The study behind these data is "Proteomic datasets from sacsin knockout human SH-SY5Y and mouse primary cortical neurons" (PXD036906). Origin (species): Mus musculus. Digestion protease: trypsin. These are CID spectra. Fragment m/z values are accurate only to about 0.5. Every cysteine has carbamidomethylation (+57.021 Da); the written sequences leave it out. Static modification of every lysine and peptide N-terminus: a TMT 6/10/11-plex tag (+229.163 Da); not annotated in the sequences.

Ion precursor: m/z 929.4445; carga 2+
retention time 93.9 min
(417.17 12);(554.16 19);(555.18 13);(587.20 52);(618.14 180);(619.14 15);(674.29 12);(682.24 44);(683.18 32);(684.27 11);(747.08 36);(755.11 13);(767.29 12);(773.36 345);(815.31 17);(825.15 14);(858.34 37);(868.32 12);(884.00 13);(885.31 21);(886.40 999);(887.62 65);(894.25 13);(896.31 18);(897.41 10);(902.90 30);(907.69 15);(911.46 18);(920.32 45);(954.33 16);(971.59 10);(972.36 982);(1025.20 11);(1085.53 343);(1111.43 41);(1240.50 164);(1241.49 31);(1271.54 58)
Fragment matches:
618.14  y5
747.08  y6
972.36  y8
1085.53  y9
1271.54  y11
587.20  b3
773.36  b5
886.40  b6
1111.43  b8
1240.50  b9
920.32  precursor-H2O++
619.14  y5 13C
1241.49  b9 13C
Proposed peptides:
1. EEVSVLPQEPEEDE | 90%
Precursor error: +0.8 ppm
Cleavages seen: 5 of 13
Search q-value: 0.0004
Source protein: Inactive dipeptidyl peptidase 10 (Dpp10, Q6NXK7)
Protein positions: 784-797
Species: Mus musculus
Order not shown by the fragments: E1-V3, S4-V5, P7-Q8, P10-E14